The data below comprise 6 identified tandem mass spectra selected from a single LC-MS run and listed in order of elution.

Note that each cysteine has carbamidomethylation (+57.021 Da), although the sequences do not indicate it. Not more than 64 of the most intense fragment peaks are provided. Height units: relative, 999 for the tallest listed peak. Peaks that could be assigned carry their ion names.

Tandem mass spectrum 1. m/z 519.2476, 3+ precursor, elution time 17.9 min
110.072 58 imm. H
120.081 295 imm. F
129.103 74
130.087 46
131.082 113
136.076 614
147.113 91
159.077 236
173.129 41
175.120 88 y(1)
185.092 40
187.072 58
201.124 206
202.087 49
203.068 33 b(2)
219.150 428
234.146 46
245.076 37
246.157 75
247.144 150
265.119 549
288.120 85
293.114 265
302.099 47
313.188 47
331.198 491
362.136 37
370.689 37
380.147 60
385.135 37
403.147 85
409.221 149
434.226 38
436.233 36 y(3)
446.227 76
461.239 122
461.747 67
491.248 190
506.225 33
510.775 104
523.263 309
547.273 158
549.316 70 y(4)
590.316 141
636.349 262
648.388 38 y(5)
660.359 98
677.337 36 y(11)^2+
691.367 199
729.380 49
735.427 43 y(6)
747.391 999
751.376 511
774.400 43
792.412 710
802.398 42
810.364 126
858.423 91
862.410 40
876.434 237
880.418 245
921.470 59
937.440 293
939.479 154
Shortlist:
1) SDETHNHSVLFNR: 0.90
Modifications: none
Molecular formula: C65H98N22O23
Bonds covered: 6 of 12
Probable co-eluting peptide: VFTTVGSAEK (2+), giving y(1) 147.113, b(2) 247.144, y(4) 434.226, y(5) 491.248, y(6) 590.316, y(7) 691.367, y(8) 792.412, y(9) 939.479

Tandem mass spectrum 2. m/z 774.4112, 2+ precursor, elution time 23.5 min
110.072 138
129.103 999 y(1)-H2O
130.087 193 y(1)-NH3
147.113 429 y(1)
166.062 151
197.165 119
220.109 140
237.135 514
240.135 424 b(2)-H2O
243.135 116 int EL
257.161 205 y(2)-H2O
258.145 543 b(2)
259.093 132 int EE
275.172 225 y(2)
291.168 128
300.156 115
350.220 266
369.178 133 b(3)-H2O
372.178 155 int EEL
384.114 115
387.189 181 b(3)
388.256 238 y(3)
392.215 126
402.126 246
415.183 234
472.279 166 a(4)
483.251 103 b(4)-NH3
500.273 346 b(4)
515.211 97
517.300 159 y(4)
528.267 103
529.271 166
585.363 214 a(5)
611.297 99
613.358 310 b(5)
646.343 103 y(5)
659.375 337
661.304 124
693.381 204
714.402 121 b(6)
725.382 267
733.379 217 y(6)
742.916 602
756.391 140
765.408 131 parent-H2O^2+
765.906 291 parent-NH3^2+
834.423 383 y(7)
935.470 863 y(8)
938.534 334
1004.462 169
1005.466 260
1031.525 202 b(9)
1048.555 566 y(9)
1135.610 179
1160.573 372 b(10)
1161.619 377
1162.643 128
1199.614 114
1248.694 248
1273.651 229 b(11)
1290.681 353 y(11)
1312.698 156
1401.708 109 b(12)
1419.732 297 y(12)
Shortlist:
1) KEELLTTSEELQK: 0.99
Modifications: none
Molecular formula: C66H114N16O26
Bonds covered: 12 of 12

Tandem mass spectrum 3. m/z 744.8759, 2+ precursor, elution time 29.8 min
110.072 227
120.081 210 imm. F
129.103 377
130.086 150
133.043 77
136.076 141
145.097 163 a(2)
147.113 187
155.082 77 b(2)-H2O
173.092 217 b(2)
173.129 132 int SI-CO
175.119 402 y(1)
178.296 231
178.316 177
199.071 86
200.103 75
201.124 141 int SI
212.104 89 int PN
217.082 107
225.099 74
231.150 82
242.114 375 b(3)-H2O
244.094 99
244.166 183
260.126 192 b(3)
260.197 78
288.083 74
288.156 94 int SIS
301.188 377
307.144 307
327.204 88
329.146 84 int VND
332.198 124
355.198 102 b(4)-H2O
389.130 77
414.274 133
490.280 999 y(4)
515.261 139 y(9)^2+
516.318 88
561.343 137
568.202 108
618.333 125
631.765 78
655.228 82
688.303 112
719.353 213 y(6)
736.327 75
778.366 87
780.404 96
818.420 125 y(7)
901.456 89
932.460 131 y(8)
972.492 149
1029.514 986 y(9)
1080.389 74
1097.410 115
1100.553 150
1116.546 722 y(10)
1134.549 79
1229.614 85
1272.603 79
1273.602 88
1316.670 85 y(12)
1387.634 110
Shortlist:
1) TASISPNVNDPAFR: 0.99
Modifications: none
Molecular formula: C64H101N19O22
Bonds covered: 9 of 13

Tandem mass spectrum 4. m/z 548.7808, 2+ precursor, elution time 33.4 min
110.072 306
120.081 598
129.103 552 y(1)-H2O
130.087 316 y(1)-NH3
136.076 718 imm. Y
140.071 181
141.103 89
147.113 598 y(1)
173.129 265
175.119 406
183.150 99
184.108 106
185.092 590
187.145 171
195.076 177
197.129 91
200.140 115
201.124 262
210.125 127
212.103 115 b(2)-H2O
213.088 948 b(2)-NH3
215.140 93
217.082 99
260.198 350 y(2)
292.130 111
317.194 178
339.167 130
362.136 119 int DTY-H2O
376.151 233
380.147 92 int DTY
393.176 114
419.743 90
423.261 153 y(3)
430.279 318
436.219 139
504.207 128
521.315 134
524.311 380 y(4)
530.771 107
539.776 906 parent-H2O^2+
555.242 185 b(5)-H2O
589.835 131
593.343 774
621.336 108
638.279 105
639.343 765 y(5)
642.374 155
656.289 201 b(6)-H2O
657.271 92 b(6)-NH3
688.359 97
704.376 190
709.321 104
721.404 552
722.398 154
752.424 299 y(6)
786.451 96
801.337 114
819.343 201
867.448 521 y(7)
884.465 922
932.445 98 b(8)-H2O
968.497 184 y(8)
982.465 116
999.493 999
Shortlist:
1) QTDIDTYLK: 0.99
Modifications: none
Molecular formula: C48H77N11O18
Bonds covered: 8 of 8

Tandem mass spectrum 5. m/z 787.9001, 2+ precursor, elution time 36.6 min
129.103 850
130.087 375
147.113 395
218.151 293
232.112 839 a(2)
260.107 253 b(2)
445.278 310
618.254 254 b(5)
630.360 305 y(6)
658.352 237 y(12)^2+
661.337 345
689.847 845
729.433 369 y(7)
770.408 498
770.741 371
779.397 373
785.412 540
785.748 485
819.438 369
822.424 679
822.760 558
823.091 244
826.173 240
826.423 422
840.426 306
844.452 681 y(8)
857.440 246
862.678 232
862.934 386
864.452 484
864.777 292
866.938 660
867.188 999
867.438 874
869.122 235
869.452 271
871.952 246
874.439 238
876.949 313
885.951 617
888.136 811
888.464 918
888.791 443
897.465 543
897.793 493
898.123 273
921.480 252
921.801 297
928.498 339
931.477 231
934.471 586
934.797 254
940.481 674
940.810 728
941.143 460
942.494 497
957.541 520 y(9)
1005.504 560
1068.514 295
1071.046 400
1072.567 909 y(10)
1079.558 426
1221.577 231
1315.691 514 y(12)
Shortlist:
1) CVDKDIDVAAEALR: 0.90
Modifications: only the fixed ones
Molecular formula: C65H111N19O24S
Bonds covered: 6 of 13

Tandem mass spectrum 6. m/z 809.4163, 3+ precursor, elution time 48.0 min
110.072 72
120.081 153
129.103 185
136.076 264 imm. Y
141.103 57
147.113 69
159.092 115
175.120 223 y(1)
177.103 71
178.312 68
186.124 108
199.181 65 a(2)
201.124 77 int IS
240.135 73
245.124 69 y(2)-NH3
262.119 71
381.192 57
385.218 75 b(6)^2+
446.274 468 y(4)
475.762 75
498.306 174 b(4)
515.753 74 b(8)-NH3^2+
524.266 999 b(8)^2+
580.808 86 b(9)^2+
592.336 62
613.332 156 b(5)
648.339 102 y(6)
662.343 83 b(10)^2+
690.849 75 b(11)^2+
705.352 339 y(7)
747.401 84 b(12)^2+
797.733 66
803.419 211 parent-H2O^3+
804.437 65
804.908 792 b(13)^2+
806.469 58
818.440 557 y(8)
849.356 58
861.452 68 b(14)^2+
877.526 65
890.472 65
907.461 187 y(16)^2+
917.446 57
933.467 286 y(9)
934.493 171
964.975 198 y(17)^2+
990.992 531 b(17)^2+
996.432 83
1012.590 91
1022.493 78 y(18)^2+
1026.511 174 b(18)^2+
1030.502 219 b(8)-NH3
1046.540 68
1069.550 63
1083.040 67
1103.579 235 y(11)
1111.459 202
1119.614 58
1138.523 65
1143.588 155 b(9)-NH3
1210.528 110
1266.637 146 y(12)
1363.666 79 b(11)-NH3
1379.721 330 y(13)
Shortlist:
1) LLRDDRYDIYGLDIGSDAISR: 0.99
Modifications: none
Molecular formula: C105H168N30O36
Bonds covered: 15 of 20

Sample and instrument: Digest: trypsin. Which instrument and fragmentation? Orbitrap Fusion Lumos and HCD.